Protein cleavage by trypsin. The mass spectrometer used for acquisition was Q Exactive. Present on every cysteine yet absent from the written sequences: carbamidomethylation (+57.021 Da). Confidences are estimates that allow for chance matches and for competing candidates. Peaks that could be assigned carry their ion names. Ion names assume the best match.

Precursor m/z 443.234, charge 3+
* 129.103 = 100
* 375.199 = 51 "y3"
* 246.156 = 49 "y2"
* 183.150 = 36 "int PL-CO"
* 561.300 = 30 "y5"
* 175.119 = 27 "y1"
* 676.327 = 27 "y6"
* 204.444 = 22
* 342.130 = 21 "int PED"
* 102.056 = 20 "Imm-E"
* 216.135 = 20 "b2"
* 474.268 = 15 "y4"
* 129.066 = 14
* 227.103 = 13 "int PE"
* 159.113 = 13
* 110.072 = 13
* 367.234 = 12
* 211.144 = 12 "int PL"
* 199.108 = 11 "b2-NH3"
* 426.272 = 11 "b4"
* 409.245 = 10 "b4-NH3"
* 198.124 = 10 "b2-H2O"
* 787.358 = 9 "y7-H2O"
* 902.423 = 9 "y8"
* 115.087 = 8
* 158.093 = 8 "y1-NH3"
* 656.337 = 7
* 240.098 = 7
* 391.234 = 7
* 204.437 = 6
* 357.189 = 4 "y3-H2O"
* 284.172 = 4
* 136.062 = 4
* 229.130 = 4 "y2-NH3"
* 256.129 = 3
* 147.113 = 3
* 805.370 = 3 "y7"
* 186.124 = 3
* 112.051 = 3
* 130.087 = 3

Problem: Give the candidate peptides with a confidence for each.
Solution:
* SKPLPEDSVEAR | 0.95